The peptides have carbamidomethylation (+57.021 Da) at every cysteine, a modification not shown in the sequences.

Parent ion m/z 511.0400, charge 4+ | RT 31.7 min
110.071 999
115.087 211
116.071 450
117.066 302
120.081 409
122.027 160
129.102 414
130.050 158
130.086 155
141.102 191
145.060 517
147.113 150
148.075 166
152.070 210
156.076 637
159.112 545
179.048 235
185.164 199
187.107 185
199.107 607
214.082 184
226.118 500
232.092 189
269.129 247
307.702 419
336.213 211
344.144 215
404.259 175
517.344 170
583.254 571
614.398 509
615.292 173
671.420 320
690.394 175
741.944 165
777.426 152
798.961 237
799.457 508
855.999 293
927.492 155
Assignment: SGSVIDQ(+0.98)SRVLNLGPITRK
Estimated confidence: toss-up, 55%
Could also be: SGSVIDQSRVLN(+0.98)LGPITRK - toss-up, 45%
The peaks do not settle the modification site.
Peak assignments, assuming the first: 147.11 [y1] | 404.26 [y3] | 517.34 [y4] | 614.40 [y5] | 307.70 [y5++] | 671.42 [y6] | 336.21 [y6++] | 741.94 [y13++] | 799.46 [y14++] | 856.00 [y15++] | 145.06 [b2] | 232.09 [b3] | 129.10 [y1-H2O] | 130.09 [y1-NH3] | 214.08 [b3-H2O] | 117.07 [a2]

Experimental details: This sample is of Homo sapiens origin. Recorded for this sample: material: urine; clinical group: healthy; extract: endogenous peptide fraction (ultrafiltrate); fraction: fraction 7-9; method: LC-MS/MS, Q Exactive. How were the ions fragmented? By HCD.